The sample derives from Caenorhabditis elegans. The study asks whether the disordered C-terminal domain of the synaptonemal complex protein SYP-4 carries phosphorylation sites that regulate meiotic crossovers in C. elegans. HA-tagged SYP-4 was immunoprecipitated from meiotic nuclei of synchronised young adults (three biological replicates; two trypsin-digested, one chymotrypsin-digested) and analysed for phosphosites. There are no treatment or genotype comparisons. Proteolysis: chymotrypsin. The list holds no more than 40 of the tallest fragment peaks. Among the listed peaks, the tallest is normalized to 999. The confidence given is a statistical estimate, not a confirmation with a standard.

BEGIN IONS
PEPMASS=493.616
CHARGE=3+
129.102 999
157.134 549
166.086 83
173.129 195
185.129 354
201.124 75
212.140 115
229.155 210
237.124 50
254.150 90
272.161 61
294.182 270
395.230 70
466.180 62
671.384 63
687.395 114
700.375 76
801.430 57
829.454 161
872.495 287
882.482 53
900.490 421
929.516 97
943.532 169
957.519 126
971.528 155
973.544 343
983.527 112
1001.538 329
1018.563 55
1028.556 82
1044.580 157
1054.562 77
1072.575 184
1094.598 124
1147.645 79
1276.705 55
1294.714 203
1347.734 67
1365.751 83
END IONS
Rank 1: LASIVRSQTGATKF
Est. probability: 99%
Mods: none
Elemental formula: C65H111N19O20
Bonds covered: 7 of 13
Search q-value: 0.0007
Protein: C-type lectin domain-containing protein (clec-209, G5EBG4)
Organism: Caenorhabditis elegans
Order not fixed by the main ion series: V5-A11
Peaks accounted for: 157.13 = a2 | 185.13 = b2 | 294.18 = y2 | 1294.71 = y12 | 1094.60 = y10 | 254.15 = b3-H2O | 1365.75 = y13 | 166.09 = y1 | 395.23 = y3 | 1347.73 = y13-H2O | 272.16 = b3 | 1276.71 = y12-H2O